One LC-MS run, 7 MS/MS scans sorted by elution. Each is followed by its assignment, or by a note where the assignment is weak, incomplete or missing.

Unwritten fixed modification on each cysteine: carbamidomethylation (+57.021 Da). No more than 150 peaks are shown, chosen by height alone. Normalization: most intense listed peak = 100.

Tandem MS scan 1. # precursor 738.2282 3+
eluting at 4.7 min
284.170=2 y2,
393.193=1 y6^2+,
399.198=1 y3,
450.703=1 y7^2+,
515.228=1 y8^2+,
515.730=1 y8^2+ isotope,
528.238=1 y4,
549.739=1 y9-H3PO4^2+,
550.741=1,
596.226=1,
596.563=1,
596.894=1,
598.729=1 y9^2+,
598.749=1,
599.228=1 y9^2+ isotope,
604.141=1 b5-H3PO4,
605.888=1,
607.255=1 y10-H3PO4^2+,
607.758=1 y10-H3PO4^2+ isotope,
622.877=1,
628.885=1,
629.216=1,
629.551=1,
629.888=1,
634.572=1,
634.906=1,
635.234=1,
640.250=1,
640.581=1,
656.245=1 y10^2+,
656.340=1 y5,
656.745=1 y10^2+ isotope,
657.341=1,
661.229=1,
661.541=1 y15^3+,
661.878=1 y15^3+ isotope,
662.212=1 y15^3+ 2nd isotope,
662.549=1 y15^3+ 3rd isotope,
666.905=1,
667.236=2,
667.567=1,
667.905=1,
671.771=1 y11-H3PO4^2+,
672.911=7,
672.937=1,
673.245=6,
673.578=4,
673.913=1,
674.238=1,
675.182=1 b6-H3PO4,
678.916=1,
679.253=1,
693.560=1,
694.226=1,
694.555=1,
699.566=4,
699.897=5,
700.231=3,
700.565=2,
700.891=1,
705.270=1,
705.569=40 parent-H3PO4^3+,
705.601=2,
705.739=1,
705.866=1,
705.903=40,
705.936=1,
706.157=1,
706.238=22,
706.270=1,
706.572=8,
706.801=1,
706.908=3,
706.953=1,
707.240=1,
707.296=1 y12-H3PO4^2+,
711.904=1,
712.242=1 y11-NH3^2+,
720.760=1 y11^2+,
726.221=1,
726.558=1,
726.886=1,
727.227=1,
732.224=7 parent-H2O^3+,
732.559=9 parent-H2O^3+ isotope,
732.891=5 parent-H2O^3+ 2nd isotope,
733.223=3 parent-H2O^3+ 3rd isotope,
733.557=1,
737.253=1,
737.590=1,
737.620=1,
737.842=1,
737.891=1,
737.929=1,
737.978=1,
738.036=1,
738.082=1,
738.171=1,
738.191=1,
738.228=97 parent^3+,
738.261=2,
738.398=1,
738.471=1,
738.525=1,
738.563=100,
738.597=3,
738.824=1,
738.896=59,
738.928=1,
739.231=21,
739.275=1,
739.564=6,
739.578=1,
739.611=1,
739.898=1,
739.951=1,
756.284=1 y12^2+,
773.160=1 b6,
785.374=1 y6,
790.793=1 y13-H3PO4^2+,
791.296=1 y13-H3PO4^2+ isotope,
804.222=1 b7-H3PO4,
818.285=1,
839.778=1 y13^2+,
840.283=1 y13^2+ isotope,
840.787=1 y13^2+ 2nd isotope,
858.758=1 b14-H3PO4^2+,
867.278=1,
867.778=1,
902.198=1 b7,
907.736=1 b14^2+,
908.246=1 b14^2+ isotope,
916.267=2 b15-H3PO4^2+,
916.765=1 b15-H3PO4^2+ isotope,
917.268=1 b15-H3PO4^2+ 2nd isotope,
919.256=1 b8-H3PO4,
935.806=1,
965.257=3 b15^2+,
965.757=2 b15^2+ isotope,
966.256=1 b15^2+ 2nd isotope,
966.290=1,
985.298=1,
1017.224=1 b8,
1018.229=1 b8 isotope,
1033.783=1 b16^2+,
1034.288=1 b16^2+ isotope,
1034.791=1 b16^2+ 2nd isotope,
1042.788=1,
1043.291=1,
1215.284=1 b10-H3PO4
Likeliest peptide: DDS[Phospho]HS[Phospho]AEDS[Phospho]EDEKEDHK
Assignment confidence: 85%
Runners-up: another sequence or form (prob. 15%)
Source protein: Nuclear ubiquitous casein and cyclin-dependent kinase substrate 1 (NUCKS1, Q9H1E3)

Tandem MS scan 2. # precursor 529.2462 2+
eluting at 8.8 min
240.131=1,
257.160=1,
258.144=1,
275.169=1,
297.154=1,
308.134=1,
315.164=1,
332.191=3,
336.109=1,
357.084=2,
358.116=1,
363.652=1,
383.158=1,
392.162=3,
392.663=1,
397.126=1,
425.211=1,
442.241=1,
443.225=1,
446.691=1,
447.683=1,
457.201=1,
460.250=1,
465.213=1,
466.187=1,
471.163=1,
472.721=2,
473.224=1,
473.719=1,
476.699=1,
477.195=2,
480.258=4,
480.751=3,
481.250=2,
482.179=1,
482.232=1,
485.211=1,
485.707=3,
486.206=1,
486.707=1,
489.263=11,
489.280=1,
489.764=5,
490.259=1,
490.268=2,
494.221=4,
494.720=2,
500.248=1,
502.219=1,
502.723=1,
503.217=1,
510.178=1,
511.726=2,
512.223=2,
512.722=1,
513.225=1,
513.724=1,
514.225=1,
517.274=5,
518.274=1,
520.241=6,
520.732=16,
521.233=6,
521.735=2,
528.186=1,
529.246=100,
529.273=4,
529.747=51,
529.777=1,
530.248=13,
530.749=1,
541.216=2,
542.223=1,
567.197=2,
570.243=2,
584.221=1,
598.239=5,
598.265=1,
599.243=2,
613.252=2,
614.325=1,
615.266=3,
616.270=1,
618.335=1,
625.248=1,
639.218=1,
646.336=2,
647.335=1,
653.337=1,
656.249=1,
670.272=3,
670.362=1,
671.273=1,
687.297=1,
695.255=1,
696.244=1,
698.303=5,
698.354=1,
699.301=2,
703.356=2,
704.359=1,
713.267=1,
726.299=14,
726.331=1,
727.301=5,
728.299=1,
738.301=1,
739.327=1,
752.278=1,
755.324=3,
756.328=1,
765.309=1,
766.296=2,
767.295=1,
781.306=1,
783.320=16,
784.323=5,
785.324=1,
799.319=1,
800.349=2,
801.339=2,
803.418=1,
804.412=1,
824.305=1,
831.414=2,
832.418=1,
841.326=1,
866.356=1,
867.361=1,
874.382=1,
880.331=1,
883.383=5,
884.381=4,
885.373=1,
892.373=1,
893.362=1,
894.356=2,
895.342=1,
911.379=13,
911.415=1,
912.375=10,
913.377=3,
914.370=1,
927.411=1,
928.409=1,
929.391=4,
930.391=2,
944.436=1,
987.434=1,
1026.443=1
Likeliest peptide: no confident match

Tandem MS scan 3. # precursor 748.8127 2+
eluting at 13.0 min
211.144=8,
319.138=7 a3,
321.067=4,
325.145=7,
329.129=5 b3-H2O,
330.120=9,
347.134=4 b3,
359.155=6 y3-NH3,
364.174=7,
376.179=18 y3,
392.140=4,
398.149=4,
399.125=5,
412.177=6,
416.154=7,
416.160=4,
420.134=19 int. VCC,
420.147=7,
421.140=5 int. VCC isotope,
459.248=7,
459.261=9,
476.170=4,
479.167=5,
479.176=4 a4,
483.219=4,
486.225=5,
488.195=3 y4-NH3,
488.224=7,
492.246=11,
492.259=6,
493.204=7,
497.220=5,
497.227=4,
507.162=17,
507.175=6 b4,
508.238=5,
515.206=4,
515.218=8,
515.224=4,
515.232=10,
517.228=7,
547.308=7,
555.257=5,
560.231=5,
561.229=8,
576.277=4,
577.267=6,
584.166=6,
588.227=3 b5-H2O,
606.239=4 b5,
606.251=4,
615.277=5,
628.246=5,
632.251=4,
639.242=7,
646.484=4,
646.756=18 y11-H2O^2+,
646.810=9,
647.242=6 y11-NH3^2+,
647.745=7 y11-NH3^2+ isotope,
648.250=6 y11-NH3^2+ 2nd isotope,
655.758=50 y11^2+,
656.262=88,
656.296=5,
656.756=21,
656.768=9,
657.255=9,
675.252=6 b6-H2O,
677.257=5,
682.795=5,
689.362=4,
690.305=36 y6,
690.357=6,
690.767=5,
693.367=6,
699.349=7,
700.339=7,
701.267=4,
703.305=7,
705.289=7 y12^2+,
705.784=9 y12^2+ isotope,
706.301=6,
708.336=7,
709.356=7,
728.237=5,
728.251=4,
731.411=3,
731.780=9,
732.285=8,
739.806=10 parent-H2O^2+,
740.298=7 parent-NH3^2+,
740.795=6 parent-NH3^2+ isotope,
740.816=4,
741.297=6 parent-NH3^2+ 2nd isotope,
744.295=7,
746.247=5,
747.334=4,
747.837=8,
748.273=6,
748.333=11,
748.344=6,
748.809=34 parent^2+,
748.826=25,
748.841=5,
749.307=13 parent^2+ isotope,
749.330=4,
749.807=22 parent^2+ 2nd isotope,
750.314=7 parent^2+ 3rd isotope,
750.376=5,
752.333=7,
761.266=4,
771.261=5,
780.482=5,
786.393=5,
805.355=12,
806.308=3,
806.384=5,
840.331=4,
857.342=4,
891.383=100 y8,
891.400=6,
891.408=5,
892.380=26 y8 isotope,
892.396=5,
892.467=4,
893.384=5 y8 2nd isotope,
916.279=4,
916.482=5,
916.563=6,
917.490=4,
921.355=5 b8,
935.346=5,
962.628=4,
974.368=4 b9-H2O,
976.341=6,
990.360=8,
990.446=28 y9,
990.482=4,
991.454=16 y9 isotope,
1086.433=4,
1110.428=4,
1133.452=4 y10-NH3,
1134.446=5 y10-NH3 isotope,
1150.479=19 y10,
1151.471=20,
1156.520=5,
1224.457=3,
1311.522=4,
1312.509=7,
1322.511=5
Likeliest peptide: SVCCVSNNAEDNK
Assignment confidence: 99%
Source protein: Nuclear pore complex protein Nup153 (NUP153, P49790) | Specificity: one end was not made by the enzyme

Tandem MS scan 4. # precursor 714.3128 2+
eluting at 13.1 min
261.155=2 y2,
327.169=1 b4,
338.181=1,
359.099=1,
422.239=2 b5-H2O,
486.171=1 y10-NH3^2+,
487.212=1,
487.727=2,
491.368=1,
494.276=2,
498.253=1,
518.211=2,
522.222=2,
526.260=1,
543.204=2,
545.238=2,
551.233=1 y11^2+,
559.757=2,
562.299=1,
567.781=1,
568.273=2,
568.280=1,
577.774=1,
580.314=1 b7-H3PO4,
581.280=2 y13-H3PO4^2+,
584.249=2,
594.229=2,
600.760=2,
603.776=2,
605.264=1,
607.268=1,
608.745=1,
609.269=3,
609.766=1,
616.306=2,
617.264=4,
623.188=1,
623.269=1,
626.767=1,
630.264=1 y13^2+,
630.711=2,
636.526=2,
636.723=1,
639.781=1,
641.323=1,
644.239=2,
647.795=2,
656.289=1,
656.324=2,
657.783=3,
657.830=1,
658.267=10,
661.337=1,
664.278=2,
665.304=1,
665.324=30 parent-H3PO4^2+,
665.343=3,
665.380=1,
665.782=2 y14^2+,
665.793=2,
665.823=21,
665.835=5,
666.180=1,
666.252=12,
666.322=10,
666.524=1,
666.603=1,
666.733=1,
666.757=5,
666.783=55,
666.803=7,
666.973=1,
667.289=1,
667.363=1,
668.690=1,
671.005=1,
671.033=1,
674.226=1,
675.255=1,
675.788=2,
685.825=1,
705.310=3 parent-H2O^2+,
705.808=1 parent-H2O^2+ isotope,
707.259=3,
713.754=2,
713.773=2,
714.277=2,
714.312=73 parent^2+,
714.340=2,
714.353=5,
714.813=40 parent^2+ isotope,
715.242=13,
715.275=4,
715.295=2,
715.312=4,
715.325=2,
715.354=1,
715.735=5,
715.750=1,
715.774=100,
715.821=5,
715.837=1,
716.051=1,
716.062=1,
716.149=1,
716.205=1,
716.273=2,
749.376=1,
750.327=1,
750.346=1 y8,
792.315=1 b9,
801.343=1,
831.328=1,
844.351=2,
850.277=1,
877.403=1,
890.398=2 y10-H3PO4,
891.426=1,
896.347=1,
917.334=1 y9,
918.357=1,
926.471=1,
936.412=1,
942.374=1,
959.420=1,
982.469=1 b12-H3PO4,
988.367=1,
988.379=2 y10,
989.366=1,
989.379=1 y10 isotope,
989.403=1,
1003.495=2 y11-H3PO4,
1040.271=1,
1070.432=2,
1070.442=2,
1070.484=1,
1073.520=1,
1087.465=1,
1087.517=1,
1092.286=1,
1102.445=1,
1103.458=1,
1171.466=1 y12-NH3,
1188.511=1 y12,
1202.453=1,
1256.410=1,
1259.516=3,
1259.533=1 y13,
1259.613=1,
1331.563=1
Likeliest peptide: PAASIAS[Phospho]GGSNSSNK
Assignment confidence: 60%
Runners-up: another sequence or form (prob. 40%)

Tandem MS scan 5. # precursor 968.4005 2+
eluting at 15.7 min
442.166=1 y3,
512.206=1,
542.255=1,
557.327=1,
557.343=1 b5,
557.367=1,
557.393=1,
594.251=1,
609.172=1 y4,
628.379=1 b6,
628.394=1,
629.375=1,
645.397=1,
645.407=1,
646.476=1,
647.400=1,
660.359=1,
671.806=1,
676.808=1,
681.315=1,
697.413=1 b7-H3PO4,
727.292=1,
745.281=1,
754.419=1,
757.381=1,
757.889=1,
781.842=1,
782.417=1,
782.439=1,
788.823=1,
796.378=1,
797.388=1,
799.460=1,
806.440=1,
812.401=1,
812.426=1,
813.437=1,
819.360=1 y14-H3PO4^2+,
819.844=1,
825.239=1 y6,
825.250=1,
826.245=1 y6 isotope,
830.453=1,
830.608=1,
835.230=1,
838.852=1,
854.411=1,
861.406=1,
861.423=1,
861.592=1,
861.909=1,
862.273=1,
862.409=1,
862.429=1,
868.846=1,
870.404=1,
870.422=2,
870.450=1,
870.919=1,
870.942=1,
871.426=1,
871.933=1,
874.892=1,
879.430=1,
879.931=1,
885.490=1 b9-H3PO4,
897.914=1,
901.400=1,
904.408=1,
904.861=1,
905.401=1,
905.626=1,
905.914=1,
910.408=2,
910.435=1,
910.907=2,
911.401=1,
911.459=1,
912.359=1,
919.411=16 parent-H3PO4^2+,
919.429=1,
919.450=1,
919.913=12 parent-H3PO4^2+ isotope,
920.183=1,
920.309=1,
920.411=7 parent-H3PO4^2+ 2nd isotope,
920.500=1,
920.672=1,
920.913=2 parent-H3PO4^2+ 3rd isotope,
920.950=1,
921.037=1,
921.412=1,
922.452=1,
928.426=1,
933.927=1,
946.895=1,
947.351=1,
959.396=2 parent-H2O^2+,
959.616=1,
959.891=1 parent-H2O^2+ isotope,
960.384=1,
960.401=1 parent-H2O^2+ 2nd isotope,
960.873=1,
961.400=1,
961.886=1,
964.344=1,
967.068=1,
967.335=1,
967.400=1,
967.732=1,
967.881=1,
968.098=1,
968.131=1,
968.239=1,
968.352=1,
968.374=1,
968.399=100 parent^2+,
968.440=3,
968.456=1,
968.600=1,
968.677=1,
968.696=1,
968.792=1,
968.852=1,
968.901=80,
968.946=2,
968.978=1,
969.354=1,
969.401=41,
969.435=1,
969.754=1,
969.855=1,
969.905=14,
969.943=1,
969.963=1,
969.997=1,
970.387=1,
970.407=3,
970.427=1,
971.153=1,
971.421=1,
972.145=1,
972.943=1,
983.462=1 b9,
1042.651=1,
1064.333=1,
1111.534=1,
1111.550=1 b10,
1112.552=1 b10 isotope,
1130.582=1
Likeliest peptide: LSSLRAS[Phospho]TSKSES[Phospho]S[Phospho]QK
Assignment confidence: 25%
Runners-up: LSSLRAS[Phospho]TSKS[Phospho]ESS[Phospho]QK (prob. 10%); LSSLRASTS[Phospho]KSES[Phospho]S[Phospho]QK (prob. 5%); LSSLRAST[Phospho]SKSES[Phospho]S[Phospho]QK (prob. 5%); another sequence or form (prob. 55%)
The doubt is over which residue is modified.

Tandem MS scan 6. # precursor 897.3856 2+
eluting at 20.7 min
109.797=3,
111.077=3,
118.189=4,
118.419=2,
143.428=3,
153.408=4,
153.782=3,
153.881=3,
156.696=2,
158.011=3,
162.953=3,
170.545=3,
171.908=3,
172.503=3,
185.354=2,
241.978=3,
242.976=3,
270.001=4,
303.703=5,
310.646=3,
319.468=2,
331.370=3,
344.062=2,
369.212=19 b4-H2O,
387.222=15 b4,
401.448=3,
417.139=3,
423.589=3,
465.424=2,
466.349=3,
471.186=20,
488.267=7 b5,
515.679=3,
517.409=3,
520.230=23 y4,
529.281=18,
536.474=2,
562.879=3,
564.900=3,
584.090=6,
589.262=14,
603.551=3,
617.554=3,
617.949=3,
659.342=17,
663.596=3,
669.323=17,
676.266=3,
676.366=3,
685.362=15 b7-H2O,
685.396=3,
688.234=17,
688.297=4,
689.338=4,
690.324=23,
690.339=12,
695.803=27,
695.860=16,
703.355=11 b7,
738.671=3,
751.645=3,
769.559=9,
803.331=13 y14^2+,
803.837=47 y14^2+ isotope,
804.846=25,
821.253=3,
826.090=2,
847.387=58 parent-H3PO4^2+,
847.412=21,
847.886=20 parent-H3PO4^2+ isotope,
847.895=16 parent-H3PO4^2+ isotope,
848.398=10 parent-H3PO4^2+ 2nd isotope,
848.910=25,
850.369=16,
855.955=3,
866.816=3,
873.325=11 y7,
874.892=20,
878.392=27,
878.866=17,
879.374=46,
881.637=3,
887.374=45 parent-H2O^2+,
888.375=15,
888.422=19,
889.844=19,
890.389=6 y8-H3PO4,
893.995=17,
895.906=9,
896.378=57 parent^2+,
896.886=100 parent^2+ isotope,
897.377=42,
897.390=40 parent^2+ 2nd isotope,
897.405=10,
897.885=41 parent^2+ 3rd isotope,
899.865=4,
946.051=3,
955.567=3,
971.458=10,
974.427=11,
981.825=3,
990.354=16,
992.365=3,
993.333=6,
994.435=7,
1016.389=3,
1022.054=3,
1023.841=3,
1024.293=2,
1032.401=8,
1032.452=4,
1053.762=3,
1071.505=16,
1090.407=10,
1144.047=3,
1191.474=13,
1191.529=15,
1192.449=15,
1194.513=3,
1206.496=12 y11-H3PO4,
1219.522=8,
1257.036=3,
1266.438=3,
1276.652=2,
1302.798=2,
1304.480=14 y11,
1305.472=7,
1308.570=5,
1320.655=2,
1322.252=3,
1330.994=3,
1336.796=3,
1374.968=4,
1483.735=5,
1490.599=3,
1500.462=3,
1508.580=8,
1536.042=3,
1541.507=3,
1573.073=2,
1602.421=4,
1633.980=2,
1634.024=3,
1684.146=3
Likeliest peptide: VSVTTNTTDSVS[Phospho]DEEK at M+2
Assignment confidence: 15%
Runners-up: VSVTTNTTDS[Phospho]VSDEEK at M+2 (prob. 15%); another sequence or form (prob. 70%)
The doubt is over which residue is modified.

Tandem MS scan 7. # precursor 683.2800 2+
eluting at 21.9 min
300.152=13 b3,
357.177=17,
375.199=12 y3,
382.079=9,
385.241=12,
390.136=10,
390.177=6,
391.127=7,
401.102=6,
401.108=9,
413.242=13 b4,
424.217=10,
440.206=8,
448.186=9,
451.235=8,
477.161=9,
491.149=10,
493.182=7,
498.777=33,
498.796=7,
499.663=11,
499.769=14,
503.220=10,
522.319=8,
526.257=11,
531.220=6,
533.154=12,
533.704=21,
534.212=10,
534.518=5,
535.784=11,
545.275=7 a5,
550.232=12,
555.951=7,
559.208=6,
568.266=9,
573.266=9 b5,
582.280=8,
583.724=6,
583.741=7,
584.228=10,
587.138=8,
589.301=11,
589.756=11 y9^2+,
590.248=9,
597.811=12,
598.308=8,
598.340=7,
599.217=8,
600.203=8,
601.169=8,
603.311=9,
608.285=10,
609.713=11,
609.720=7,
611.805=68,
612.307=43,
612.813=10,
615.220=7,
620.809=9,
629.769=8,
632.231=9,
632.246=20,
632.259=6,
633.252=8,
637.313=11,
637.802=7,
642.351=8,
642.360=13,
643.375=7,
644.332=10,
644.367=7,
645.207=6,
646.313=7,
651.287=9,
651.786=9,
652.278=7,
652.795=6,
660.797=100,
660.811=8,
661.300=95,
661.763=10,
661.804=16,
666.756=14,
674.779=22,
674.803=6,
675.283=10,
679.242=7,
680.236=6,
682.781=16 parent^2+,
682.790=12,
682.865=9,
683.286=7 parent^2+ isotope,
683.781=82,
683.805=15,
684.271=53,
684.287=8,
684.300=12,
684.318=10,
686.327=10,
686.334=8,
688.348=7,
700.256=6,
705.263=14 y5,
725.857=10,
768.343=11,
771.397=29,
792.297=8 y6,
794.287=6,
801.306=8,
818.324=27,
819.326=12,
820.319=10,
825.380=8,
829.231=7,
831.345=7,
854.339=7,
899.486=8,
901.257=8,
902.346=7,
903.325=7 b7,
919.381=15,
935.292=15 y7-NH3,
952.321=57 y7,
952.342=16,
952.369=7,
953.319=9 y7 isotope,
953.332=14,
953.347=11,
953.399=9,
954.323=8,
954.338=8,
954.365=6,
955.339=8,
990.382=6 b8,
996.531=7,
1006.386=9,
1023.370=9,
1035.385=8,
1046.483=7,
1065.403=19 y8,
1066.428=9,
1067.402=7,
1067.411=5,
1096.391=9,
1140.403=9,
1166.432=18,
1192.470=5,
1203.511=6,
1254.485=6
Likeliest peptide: GELLCSY[Phospho]SNNK at M+1
Assignment confidence: 80%
Runners-up: another sequence or form (prob. 20%)

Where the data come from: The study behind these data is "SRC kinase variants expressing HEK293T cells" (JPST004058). The sample under study is from Homo sapiens. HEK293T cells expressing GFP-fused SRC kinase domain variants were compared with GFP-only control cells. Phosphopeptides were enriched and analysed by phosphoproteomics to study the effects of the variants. For digestion, trypsin was used.